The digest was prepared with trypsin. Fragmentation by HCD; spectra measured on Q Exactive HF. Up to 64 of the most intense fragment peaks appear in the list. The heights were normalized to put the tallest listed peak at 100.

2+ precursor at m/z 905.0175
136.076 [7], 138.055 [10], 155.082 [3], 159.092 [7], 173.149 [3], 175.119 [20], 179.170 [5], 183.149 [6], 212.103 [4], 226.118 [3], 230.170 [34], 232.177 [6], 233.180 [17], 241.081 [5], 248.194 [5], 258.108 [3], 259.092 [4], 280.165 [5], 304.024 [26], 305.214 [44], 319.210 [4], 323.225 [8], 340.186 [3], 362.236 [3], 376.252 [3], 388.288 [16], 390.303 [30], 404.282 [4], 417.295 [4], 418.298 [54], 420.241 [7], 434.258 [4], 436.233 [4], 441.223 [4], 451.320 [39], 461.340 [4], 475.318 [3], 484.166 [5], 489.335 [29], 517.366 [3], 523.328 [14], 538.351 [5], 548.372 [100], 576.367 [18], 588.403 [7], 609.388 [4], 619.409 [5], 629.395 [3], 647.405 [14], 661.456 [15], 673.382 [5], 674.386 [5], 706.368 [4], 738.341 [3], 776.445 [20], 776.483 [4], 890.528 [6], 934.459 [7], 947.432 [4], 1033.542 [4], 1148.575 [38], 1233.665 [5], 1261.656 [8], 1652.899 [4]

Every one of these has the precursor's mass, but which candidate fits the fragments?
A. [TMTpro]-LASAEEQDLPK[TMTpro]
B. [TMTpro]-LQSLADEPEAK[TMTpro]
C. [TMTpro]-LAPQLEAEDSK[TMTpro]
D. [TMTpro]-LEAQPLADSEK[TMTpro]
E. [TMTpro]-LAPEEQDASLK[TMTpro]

Select A ([TMTpro]-LASAEEQDLPK[TMTpro]).

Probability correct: 99%
Peak annotations: 241.081 -> internal EE-H2O, 258.108 -> internal EQ, 259.092 -> internal EE, 305.214 -> tag ion, 390.303 -> a1, 418.298 -> b1, 451.320 -> y1, 461.340 -> a2, 489.335 -> b2, 548.372 -> y2, 576.367 -> b3, 619.409 -> a4, 629.395 -> b4-H2O, 647.405 -> b4, 661.456 -> y3, 776.445 -> b5, 776.483 -> y4, 1033.542 -> b7, 1148.575 -> b8, 1233.665 -> y8, 1261.656 -> b9